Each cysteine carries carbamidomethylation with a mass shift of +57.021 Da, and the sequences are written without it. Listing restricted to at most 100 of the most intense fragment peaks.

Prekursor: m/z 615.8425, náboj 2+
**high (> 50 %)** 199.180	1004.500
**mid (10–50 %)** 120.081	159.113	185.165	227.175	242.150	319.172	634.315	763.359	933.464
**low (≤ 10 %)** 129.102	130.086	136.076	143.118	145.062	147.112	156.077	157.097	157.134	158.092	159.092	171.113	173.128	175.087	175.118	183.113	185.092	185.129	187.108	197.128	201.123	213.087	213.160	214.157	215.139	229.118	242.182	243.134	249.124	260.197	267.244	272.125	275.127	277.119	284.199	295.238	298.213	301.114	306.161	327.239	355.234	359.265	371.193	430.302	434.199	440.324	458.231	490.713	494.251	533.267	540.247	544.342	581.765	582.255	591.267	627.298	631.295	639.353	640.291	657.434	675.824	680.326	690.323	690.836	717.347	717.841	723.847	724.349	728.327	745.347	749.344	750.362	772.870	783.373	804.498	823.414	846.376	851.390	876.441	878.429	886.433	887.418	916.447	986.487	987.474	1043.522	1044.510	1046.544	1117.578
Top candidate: LIAGLETVDSGR (high, 90%)
Modifications: none
Chemical formula: C52H91N15O19
Error: +7.2 ppm
Explained intensity: 70%
Backbone bonds with an ion: 10 of 11
Species: Escherichia coli
Annotated peaks: internal GL-CO = 143.12 | internal SG = 145.06 | internal IA-CO = 157.13 | y1-NH3+ = 158.09 | internal GL = 171.11 | internal TV-CO = 173.13 | y1+ = 175.12 | internal TV-H2O = 183.11 | internal IA = 185.13 | a2+ = 199.18 | internal TV = 201.12 | internal LE-CO = 215.14 | b2+ = 227.18 | internal IAG = 242.15 | internal LE = 243.13 | b3+ = 298.21 | y3+ = 319.17 | a4+ = 327.24 | b4+ = 355.23 | internal AGLE = 371.19 | y4+ = 434.20 | y9-H2O++ = 458.23 | y5+ = 533.27 | y6+ = 634.32 | y7-H2O+ = 745.35 | y7+ = 763.36 | y8+ = 876.44 | y9+ = 933.46 | y10-H2O+ = 986.49 | y10-NH3+ = 987.47 | y10+ = 1004.50 | y11+ = 1117.58

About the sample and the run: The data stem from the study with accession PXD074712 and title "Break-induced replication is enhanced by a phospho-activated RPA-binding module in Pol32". The study covers Escherichia coli and Saccharomyces cerevisiae. Sample details: material: recombinant Trx-Pol32 RBM (aa 248-264) fusion protein expressed in E. coli; treatment: in vitro kinase reaction with TAP-tagged Cdc7. The enzyme used for digestion was trypsin. The mass spectrometer used was Orbitrap Exploris 480, with HCD as the fragmentation method.